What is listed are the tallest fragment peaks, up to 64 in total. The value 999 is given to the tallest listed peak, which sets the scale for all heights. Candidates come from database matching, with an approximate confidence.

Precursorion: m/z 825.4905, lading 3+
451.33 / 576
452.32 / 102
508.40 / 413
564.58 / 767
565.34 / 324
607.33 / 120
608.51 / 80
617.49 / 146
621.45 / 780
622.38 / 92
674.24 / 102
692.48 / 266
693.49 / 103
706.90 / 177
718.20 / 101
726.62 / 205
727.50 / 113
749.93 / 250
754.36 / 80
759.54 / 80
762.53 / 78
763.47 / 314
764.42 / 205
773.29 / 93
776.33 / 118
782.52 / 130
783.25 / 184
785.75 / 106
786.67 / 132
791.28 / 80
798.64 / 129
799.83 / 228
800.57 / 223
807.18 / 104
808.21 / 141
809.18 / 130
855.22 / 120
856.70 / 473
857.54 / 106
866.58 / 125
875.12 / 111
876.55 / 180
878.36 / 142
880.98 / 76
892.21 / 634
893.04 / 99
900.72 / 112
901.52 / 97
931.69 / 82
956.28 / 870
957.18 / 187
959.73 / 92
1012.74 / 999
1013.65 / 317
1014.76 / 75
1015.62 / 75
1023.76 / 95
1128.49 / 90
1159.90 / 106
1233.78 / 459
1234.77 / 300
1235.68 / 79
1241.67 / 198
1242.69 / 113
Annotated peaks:
* 1012.74 = b(15)(2+)
* 956.28 = b(14)(2+)
* 621.45 = b(8)(2+)
* 564.58 = y(2) or b(7)(2+)
* 892.21 = b(13)(2+)
* 451.33 = y(1)
* 856.70 = b(12)(2+)
* 1233.78 = y(8)
* 508.40 = b(6)(2+)
* 763.47 = y(4)
* 1234.77 = y(8) M+1
* 692.48 = y(3)
* 726.62 = b(10)(2+)
* 1241.67 = b(8)
* 876.55 = y(5)
* 617.49 = y(8)(2+)
* 878.36 = b(5)
* 1242.69 = b(8) M+1
* 693.49 = y(3) M+1
* 452.32 = y(1) M+1
* 674.24 = y(9)(2+)
* 1023.76 = y(6)
* 1128.49 = b(7)
Ranking:
1. (tmtpro)-DN(deam)TIEHLLPLFLAQLK(tmtpro) (0.90)
PTMs: a TMTpro tag on the N-terminus, deamidation on N2 and a TMTpro tag on K16; Formula: C103[13C]14H190N22[15N]4O31; Monoisotopic mass: 2473.4441 Da; Cleavages seen: 10 of 15; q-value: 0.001; Protein match: Serine/threonine-protein phosphatase 2A 65 kDa regulatory subunit A alpha isoform (PPP2R1A, P30153); Protein positions: 359-374; Protein's organism: Homo sapiens

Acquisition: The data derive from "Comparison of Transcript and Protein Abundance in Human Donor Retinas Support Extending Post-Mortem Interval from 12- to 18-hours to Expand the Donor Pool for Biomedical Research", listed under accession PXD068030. The sample was sourced from Homo sapiens. Experimental condition: material: retina (macular punch inferior to fovea); mixed in multiplex: post-mortem interval 12 h and 18 h, 7 donors; fraction: high pH fraction 35% acetonitrile. The protease used was trypsin. Fragment spectra were generated by CID and measured on Orbitrap Eclipse. The fragment scans are low resolution (about ±0.5 m/z).